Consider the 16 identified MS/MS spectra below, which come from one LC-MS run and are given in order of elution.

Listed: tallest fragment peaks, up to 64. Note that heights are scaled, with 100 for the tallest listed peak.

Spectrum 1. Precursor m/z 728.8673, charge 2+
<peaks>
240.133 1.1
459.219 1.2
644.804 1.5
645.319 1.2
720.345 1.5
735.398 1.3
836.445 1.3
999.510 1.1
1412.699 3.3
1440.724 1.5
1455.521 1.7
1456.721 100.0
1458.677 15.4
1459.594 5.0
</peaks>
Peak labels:
m/z 735.398: y7
m/z 836.445: y8
m/z 999.510: y9
m/z 240.133: b2-H2O
m/z 720.345: precursor-NH3(2+)
m/z 1456.721: precursor
Putative peptide: KEAEYTSASLTTR (confidence 90%)
Theoretical neutral mass: 1455.7205 Da
Cleavages seen: 3 of 12
Species: Akkermansia muciniphila
Precursor neutral mass: 1455.720 Da

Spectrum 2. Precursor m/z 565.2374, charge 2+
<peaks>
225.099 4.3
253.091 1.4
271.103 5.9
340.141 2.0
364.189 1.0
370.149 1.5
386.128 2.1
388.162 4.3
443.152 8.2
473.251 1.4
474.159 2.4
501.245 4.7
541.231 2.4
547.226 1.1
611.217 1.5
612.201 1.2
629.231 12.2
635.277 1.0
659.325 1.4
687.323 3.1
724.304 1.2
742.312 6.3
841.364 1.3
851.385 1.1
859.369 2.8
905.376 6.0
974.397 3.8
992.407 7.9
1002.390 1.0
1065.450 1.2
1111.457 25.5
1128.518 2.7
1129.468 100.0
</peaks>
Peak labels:
m/z 271.103: y2
m/z 386.128: y3
m/z 443.152: y4
m/z 629.231: y5
m/z 742.312: y6
m/z 905.376: y7
m/z 992.407: y8
m/z 225.099: b2
m/z 388.162: b3
m/z 501.245: b4
m/z 687.323: b5
m/z 859.369: b7
m/z 974.397: b8
m/z 253.091: y2-H2O
m/z 611.217: y5-H2O
m/z 724.304: y6-H2O
m/z 370.149: b3-H2O
m/z 841.364: b7-H2O
m/z 473.251: a4
m/z 659.325: a5
m/z 1129.468: precursor
m/z 364.189: int SYL
m/z 474.159: int WGDD
Putative peptide: HSYLWGDDH (confidence 99%)
Theoretical neutral mass: 1128.4625 Da
Cleavages seen: 8 of 8
Species: Akkermansia muciniphila
Precursor neutral mass: 1128.460 Da

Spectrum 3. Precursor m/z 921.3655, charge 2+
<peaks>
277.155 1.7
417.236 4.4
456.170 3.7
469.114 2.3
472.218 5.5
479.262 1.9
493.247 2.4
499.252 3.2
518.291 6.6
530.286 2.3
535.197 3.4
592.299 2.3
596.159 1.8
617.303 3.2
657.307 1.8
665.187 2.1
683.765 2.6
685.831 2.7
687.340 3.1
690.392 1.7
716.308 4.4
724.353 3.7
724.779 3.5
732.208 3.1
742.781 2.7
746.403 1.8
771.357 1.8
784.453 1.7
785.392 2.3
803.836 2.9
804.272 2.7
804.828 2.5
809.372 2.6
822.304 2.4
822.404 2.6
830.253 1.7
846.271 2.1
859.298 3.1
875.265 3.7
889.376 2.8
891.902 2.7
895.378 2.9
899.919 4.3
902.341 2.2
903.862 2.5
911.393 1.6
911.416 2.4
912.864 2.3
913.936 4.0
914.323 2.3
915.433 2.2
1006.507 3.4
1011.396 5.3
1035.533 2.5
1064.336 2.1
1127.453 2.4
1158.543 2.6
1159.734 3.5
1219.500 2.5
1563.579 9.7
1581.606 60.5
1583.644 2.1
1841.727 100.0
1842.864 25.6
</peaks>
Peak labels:
m/z 518.291: y4
m/z 742.781: y12(2+)
m/z 1581.606: y13
m/z 472.218: b4
m/z 1841.727: precursor
m/z 456.170: int PNED
Putative peptide: M[+15.9949]LPNEDDDSC[+57.0215]MTLER (confidence 90%)
Theoretical neutral mass: 1840.7278 Da
Cleavages seen: 4 of 14
Species: Akkermansia muciniphila
Precursor neutral mass: 1840.716 Da

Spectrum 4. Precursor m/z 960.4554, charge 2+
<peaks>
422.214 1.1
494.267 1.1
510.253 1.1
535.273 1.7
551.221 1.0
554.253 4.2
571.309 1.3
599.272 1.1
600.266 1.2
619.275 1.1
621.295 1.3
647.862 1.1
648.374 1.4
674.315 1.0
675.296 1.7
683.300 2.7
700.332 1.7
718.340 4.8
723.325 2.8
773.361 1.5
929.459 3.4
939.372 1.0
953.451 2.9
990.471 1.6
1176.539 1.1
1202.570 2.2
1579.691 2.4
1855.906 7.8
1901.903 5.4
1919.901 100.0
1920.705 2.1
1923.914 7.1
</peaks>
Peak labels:
m/z 723.325: y6
m/z 990.471: y9
m/z 1202.570: y11
m/z 675.296: y12(2+)
m/z 1579.691: y14
m/z 571.309: b5
m/z 718.340: b6
m/z 700.332: b6-H2O
m/z 1919.901: precursor
Putative peptide: QVIETM[+15.9949]PDGPINM[+15.9949]VDTK (confidence 90%)
Theoretical neutral mass: 1918.9016 Da
Cleavages seen: 5 of 16
Species: Akkermansia muciniphila
Precursor neutral mass: 1918.896 Da

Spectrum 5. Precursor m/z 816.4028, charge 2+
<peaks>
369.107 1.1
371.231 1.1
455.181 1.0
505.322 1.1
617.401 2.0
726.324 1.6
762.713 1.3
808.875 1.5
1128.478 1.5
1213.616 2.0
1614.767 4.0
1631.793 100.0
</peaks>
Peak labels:
m/z 726.324: y6
m/z 1128.478: y9
m/z 617.401: b5
m/z 1631.793: precursor
Putative peptide: KVIYLC[+57.0215]EYATDEK (confidence 90%)
Theoretical neutral mass: 1630.7913 Da
Cleavages seen: 3 of 12
Species: Akkermansia muciniphila
Precursor neutral mass: 1630.791 Da

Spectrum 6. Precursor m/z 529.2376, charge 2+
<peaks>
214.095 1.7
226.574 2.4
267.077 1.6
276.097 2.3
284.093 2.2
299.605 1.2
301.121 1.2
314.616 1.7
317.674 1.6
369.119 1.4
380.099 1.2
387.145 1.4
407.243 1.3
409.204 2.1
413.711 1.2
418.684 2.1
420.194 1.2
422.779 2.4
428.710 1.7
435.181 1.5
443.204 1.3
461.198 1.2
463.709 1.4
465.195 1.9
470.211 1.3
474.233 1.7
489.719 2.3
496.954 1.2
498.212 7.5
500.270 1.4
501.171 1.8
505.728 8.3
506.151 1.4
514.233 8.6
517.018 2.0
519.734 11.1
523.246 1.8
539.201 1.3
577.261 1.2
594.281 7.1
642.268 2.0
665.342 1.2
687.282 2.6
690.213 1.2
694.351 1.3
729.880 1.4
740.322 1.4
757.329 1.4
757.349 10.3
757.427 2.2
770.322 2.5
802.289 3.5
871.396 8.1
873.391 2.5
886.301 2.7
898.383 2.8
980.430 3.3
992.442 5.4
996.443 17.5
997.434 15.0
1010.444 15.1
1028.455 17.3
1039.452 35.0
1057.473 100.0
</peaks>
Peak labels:
m/z 409.204: y3
m/z 523.246: y4
m/z 594.281: y5
m/z 757.349: y6
m/z 871.396: y7
m/z 301.121: b2
m/z 577.261: y5-NH3
m/z 740.322: y6-NH3
Putative peptide: WNYANFDK (confidence 90%)
Theoretical neutral mass: 1056.4665 Da
Cleavages seen: 5 of 7
Species: Akkermansia muciniphila
Precursor neutral mass: 1056.461 Da

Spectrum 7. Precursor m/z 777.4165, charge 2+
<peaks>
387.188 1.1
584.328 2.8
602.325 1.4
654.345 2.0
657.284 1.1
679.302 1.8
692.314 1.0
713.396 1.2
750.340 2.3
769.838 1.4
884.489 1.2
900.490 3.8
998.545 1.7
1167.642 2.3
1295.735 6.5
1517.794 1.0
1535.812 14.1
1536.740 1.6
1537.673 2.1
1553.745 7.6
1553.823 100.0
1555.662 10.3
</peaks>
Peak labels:
m/z 602.325: y5
m/z 900.490: y8
m/z 1167.642: y11
m/z 584.328: y11(2+)
m/z 1295.735: y12
m/z 387.188: b3
m/z 654.345: b6
m/z 1553.823: precursor
Putative peptide: EEKPAVGQLLNEAR (confidence 90%)
Theoretical neutral mass: 1552.8209 Da
Cleavages seen: 4 of 13
Species: Akkermansia muciniphila
Precursor neutral mass: 1552.818 Da

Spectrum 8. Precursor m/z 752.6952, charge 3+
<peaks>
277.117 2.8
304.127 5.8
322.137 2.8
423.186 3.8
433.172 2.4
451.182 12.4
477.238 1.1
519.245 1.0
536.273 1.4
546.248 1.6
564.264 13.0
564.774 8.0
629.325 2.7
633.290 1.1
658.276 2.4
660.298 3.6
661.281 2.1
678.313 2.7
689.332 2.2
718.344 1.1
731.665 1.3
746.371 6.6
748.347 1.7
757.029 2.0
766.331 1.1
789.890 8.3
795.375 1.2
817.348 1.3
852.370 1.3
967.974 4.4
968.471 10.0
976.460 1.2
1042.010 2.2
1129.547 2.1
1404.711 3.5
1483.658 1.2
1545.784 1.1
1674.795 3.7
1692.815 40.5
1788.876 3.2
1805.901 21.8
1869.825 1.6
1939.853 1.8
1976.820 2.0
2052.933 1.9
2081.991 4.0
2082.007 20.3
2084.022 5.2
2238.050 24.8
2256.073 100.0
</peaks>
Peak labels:
m/z 1129.547: y11
m/z 629.325: y12(2+)
m/z 1404.711: y13
m/z 746.371: y14(2+)
m/z 789.890: y15(2+)
m/z 1692.815: y16
m/z 1805.901: y17
m/z 967.974: y18(2+)
m/z 2082.007: y19
m/z 322.137: b3
m/z 451.182: b4
m/z 564.264: b5
m/z 678.313: b6
m/z 852.370: b8
m/z 1483.658: b14
m/z 1939.853: b18
m/z 2052.933: b19
m/z 1674.795: y16-H2O
m/z 1788.876: y17-NH3
m/z 304.127: b3-H2O
m/z 433.172: b4-H2O
m/z 546.248: b5-H2O
m/z 660.298: b6-H2O
m/z 661.281: b6-NH3
m/z 423.186: a4
m/z 536.273: a5
m/z 2256.073: precursor
m/z 277.117: int FE
m/z 968.471: y18(2+) isotope
Putative peptide: SSFELNSSFKPSGDQEQAIGK (confidence 99%)
Theoretical neutral mass: 2255.0706 Da
Cleavages seen: 12 of 20
Species: Akkermansia muciniphila
Precursor neutral mass: 2255.064 Da

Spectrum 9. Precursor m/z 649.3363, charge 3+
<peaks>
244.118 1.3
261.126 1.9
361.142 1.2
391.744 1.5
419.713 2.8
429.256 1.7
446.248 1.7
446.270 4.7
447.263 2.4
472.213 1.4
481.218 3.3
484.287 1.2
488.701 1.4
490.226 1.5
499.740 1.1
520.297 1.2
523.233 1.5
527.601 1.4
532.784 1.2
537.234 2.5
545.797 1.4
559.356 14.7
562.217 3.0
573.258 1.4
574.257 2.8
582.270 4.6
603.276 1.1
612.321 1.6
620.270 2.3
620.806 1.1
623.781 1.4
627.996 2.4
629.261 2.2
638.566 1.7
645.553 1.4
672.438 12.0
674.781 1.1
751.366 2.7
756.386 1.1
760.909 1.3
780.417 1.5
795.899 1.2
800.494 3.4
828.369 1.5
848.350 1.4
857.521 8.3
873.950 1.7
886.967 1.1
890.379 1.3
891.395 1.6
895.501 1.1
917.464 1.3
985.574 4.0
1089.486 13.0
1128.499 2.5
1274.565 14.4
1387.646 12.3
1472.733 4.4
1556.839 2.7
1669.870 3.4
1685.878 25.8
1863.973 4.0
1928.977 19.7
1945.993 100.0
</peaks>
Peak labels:
m/z 446.270: y4
m/z 559.356: y5
m/z 672.438: y6
m/z 800.494: y7
m/z 857.521: y8
m/z 985.574: y9
m/z 1556.839: y15
m/z 1685.878: y16
m/z 261.126: b2
m/z 562.217: b5
m/z 890.379: b8
m/z 481.218: b9(2+)
m/z 1089.486: b10
m/z 1274.565: b12
m/z 1387.646: b13
m/z 391.744: y7-H2O(2+)
m/z 484.287: y9-H2O(2+)
m/z 520.297: y10-NH3(2+)
m/z 472.213: b9-H2O(2+)
m/z 1128.499: b11-H2O
m/z 1945.993: precursor
Putative peptide: LM[+15.9949]EGDKEAAQGQLLSAIR (confidence 99%)
Theoretical neutral mass: 1944.9939 Da
Cleavages seen: 10 of 17
Species: Akkermansia muciniphila
Precursor neutral mass: 1944.987 Da

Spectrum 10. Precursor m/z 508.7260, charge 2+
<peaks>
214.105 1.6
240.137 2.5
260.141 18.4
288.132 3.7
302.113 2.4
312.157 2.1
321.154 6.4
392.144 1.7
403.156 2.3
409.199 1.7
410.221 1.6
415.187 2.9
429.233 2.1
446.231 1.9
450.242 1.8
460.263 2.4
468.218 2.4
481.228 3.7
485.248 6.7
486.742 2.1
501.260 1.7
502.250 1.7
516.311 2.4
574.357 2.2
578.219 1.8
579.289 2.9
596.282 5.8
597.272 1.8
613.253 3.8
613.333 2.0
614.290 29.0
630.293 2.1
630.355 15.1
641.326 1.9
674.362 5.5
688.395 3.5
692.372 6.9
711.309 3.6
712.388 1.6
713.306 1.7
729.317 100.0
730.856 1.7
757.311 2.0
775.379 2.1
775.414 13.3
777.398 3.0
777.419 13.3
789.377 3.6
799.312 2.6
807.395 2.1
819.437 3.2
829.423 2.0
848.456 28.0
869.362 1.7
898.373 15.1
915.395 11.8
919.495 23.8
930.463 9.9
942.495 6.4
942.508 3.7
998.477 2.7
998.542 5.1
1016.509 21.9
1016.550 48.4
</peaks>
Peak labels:
m/z 485.248: y3
m/z 614.290: y4
m/z 729.317: y5
m/z 915.395: y6
m/z 288.132: b2
m/z 403.156: b3
m/z 321.154: y2-NH3
m/z 468.218: y3-NH3
m/z 596.282: y4-H2O
m/z 711.309: y5-H2O
m/z 898.373: y6-NH3
m/z 260.141: a2
m/z 302.113: int WD
m/z 392.144: int DEF
m/z 578.219: int WDEF
Putative peptide: TWDEFYR (confidence 99%)
Theoretical neutral mass: 1015.4399 Da
Cleavages seen: 4 of 6
Species: Akkermansia muciniphila
Precursor neutral mass: 1015.437 Da

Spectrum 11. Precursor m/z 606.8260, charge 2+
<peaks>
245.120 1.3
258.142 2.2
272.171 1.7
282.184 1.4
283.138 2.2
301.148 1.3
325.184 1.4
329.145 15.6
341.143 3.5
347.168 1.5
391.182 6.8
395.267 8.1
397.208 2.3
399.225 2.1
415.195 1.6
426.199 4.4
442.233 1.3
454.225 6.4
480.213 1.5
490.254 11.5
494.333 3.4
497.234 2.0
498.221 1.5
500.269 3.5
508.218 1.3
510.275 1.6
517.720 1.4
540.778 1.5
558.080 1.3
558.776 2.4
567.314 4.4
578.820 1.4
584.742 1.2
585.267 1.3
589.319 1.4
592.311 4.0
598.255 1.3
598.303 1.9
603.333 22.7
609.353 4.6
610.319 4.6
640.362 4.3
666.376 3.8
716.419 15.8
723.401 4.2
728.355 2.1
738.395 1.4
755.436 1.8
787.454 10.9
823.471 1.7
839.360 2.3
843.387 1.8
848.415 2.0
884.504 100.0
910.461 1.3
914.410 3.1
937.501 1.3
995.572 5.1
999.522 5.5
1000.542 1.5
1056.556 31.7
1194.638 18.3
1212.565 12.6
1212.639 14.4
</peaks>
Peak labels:
m/z 391.182: y3
m/z 490.254: y4
m/z 603.333: y5
m/z 716.419: y6
m/z 787.454: y7
m/z 884.504: y8
m/z 999.522: y9
m/z 500.269: y9(2+)
m/z 1056.556: y10
m/z 329.145: b4
m/z 426.199: b5
m/z 497.234: b6
m/z 610.319: b7
m/z 723.401: b8
m/z 937.501: b10
m/z 258.142: y2-H2O
m/z 592.311: b7-H2O
m/z 301.148: a4
m/z 598.303: precursor-NH3(2+)
m/z 1212.639: precursor
m/z 341.143: int GDPA
m/z 395.267: int PAIL
m/z 397.208: int DPAI
m/z 494.333: int PAILV
Putative peptide: GVGDPAILVDEK (confidence 99%)
Theoretical neutral mass: 1211.6398 Da
Cleavages seen: 9 of 11
Species: Akkermansia muciniphila
Precursor neutral mass: 1211.637 Da

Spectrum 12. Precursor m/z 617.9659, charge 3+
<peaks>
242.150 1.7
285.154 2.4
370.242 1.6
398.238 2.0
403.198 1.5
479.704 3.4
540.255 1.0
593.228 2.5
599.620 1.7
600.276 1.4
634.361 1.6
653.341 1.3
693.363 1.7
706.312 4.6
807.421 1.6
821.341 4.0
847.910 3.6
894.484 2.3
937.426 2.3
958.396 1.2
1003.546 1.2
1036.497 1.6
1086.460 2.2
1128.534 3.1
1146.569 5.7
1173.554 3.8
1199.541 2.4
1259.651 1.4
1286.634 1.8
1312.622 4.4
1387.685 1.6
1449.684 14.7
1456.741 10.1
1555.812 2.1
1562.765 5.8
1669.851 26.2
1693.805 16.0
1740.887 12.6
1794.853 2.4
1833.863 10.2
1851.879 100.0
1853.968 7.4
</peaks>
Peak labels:
m/z 593.228: y4
m/z 706.312: y5
m/z 821.341: y6
m/z 958.396: y7
m/z 479.704: y7(2+)
m/z 1086.460: y8
m/z 1199.541: y9
m/z 600.276: y9(2+)
m/z 1312.622: y10
m/z 1449.684: y11
m/z 1562.765: y12
m/z 1693.805: y13
m/z 1794.853: y14
m/z 403.198: b4
m/z 540.255: b5
m/z 653.341: b6
m/z 894.484: b8
m/z 1146.569: b10
m/z 1259.651: b11
m/z 1851.879: precursor
Putative peptide: GTMIHLLQHDIEC[+57.0215]ER (confidence 99%)
Theoretical neutral mass: 1850.8767 Da
Cleavages seen: 11 of 14
Species: Akkermansia muciniphila
Precursor neutral mass: 1850.876 Da
Further peaks fit a co-eluting peptide: LAGGVAVIHVGAATETEMK [z=3] - b3 242.150, b5 398.238, y9 937.426, y10 1036.497, y11 1173.554, y12 1286.634, y14 1456.741, y15 1555.812, y17 1669.851, y18 1740.887

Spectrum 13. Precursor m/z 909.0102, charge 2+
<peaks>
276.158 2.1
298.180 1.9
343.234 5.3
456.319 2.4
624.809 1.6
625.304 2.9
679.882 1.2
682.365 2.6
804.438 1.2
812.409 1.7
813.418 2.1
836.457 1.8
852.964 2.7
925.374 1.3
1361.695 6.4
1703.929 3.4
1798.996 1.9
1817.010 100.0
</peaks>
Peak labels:
m/z 343.234: y3
m/z 456.319: y4
m/z 1703.929: y16
m/z 298.180: b3
m/z 812.409: b8
m/z 624.809: b12(2+)
m/z 1361.695: b13
m/z 1817.010: precursor
Putative peptide: LPSGVTQEGHEIILPVK (confidence 90%)
Theoretical neutral mass: 1816.0094 Da
Cleavages seen: 6 of 16
Species: Akkermansia muciniphila
Precursor neutral mass: 1816.006 Da

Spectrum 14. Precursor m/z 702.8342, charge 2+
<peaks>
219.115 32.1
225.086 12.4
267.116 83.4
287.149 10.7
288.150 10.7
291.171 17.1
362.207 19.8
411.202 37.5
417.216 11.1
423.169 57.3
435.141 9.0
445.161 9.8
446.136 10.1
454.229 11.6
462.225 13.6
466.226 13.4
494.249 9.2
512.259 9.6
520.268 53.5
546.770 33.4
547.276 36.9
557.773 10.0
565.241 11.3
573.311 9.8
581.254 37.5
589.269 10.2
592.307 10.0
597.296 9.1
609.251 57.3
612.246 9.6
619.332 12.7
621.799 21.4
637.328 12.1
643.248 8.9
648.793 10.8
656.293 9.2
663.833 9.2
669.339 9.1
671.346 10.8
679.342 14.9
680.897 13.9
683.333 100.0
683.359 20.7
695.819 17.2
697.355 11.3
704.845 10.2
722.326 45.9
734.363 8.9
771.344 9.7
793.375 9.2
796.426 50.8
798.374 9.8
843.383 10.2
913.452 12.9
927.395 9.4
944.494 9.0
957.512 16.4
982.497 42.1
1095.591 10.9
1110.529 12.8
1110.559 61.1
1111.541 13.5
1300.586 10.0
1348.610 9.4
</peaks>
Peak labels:
m/z 291.171: y3
m/z 362.207: y4
m/z 520.268: y6
m/z 683.333: y7
m/z 796.426: y8
m/z 982.497: y9
m/z 1110.559: y10
m/z 423.169: b3
m/z 609.251: b4
m/z 722.326: b5
m/z 546.770: y10-H2O(2+)
m/z 547.276: y10-NH3(2+)
m/z 267.116: a2
m/z 581.254: a4
Putative peptide: YMQWIYGTASGK (confidence 99%)
Theoretical neutral mass: 1403.6544 Da
Cleavages seen: 7 of 11
Species: Akkermansia muciniphila
Precursor neutral mass: 1403.654 Da

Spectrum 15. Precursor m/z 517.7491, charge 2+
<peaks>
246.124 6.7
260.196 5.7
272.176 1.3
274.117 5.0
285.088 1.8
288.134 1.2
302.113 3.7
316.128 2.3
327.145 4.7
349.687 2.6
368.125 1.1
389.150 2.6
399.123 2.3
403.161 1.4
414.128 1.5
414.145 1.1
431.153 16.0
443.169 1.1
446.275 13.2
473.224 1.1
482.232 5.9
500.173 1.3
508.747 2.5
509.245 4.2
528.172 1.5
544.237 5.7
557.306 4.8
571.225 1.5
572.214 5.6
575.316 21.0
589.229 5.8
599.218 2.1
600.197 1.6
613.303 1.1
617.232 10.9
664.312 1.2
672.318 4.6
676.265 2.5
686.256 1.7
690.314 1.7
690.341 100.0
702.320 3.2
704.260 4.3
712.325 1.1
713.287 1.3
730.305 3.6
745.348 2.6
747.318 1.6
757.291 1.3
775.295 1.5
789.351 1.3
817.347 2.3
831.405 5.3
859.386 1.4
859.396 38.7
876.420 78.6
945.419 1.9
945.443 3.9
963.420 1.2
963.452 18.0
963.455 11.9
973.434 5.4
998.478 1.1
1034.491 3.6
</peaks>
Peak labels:
m/z 260.196: y2
m/z 446.275: y3
m/z 575.316: y4
m/z 690.341: y5
m/z 876.420: y6
m/z 963.455: y7
m/z 482.232: y7(2+)
m/z 589.229: b5
m/z 775.295: b6
m/z 557.306: y4-H2O
m/z 859.396: y6-NH3
m/z 945.443: y7-H2O
m/z 473.224: y7-H2O(2+)
m/z 327.145: b3-H2O
m/z 571.225: b5-H2O
m/z 757.291: b6-H2O
m/z 508.747: precursor-H2O(2+)
m/z 509.245: precursor-NH3(2+)
m/z 1034.491: precursor
m/z 246.124: int SW-CO
m/z 274.117: int SW
m/z 288.134: int EW-CO
m/z 302.113: int WD
m/z 316.128: int EW
m/z 431.153: int WDE
m/z 544.237: int DEWL
m/z 617.232: int WDEW
Putative peptide: ASWDEWLK (confidence 99%)
Theoretical neutral mass: 1033.4869 Da
Cleavages seen: 6 of 7
Species: Akkermansia muciniphila
Precursor neutral mass: 1033.484 Da

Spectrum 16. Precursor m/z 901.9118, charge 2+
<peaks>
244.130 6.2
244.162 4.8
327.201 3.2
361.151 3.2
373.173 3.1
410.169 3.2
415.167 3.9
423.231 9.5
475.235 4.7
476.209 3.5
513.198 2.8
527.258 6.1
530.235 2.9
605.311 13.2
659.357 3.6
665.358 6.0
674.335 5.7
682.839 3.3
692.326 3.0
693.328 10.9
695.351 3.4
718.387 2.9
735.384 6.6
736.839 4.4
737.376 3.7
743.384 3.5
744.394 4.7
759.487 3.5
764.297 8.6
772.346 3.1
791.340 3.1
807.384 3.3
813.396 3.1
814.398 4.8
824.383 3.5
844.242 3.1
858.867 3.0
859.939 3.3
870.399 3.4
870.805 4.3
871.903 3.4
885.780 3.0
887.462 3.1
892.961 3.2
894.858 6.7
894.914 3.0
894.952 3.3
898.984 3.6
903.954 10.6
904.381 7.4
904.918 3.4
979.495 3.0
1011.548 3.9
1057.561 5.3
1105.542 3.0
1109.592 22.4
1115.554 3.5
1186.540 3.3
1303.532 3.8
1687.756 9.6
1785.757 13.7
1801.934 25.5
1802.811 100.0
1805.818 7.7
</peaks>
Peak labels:
m/z 423.231: y3
m/z 1186.540: y10
m/z 530.235: b5
m/z 764.297: b7
m/z 1802.811: precursor
Putative peptide: NPFNGSM[+15.9949]PFSLGDTFR (confidence 90%)
Theoretical neutral mass: 1801.8094 Da
Cleavages seen: 4 of 15
Species: Akkermansia muciniphila
Precursor neutral mass: 1801.809 Da

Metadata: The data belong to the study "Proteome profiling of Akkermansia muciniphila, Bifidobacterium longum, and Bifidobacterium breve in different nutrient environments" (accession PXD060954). Sample species: Akkermansia muciniphila ATCC BAA-835. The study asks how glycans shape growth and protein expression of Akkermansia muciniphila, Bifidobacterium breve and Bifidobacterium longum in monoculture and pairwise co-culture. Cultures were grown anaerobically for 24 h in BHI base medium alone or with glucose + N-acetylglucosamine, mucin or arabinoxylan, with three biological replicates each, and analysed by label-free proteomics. Sample conditions: strain: ATCC BAA-835; treatment: monoculture; medium: BHI base medium; material: cell pellet; time: 24 h. The digesting enzyme was trypsin. Data were collected on timsTOF Pro.